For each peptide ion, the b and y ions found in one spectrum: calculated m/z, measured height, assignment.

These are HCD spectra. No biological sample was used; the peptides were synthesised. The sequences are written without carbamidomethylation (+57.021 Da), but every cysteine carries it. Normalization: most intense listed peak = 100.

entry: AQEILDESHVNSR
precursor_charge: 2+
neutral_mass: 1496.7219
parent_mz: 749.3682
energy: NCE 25
x: [175.12, 200.10, 262.15, 329.15, 376.19, 442.23, 475.26, 528.76, 555.31, 585.30, 612.32, 649.82, 670.34, 699.35, 713.85, 799.38, 828.40, 886.42, 943.42, 1023.47, 1056.51, 1122.54, 1169.59, 1236.59, 1298.63, 1323.62]
i: [7, 50, 8, 88, 34, 60, 18, 8, 15, 25, 28, 67, 9, 39, 7, 6, 35, 6, 85, 9, 100, 17, 31, 5, 41, 3]
assignment: ["y1", "b2", "y2", "b3", "y3", "b4", "y4", "y9(2+)", "b5", "y10(2+)", "y5", "y11(2+)", "b6", "y6", "y12(2+)", "b7", "y7", "b8", "y8", "b9", "y9", "b10", "y10", "b11", "y11", "b12"]

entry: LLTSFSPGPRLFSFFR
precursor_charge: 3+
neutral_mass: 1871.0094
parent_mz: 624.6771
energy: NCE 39
x: [175.12, 227.18, 322.19, 328.22, 469.26, 535.30, 556.29, 563.81, 612.34, 655.85, 703.36, 729.39, 772.90, 803.43, 816.44, 823.43, 879.97]
i: [20, 18, 2, 2, 1, 2, 4, 2, 25, 18, 6, 24, 32, 1, 5, 100, 15]
assignment: ["y1", "b2", "y2", "b3", "y3", "y8(2+)", "y4", "y9(2+)", "y10(2+)", "y11(2+)", "y5", "y12(2+)", "y13(2+)", "b8", "y6", "y14(2+)", "y15(2+)"]

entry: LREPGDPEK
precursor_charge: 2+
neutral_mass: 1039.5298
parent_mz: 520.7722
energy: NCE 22
x: [147.11, 270.19, 276.16, 373.21, 399.24, 642.31, 668.34, 771.35, 894.43]
i: [7, 1, 1, 100, 3, 3, 91, 1, 7]
assignment: ["y1", "b2", "y2", "y3", "b3", "y6", "b6", "y7", "b8"]

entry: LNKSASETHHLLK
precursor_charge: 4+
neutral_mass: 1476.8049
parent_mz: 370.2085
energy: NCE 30
x: [147.11, 228.13, 255.67, 260.20, 324.20, 356.23, 373.28, 374.73, 417.57, 439.25, 443.26, 444.57, 455.58, 482.76, 510.34, 518.28, 553.27, 561.80, 609.81, 625.85, 647.40, 748.45, 877.49, 964.52, 968.48, 1035.56]
i: [100, 7, 23, 42, 20, 3, 26, 38, 10, 7, 6, 7, 17, 51, 55, 23, 26, 57, 5, 10, 22, 20, 7, 16, 2, 3]
assignment: ["y1", "b2", "y4(2+)", "y2", "y5(2+)", "b3", "y3", "y6(2+)", "y11(3+)", "y7(2+)", "b4", "b12(3+)", "y12(3+)", "y8(2+)", "y4", "y9(2+)", "b10(2+)", "y10(2+)", "b11(2+)", "y11(2+)", "y5", "y6", "y7", "y8", "b9", "y9"]

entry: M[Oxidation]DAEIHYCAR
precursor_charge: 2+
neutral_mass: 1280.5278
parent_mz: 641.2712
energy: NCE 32
x: [175.12, 263.07, 334.11, 353.66, 406.19, 410.20, 463.15, 510.24, 567.75, 569.25, 576.23, 706.31, 819.39, 948.44, 1019.47, 1134.50]
i: [26, 31, 17, 34, 27, 21, 28, 32, 11, 60, 7, 100, 49, 44, 26, 15]
assignment: ["y1", "b2", "b3", "y5(2+)", "y3", "y6(2+)", "b4", "y8(2+)", "y9(2+)", "y4", "b5", "y5", "y6", "y7", "y8", "y9"]

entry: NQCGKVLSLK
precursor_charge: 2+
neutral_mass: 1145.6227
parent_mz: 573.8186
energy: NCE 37
x: [147.11, 243.11, 260.20, 344.24, 347.23, 372.75, 403.14, 452.77, 460.16, 460.31, 516.80, 559.38, 588.26, 687.32, 687.48, 744.50, 800.41, 904.53, 1000.52, 1032.59]
i: [100, 69, 38, 2, 71, 4, 21, 42, 6, 61, 8, 58, 6, 14, 11, 62, 7, 82, 2, 2]
assignment: ["y1", "b2", "y2", "y6(2+)", "y3", "y7(2+)", "b3", "y8(2+)", "b4", "y4", "y9(2+)", "y5", "b5", "b6", "y6", "y7", "b7", "y8", "b9", "y9"]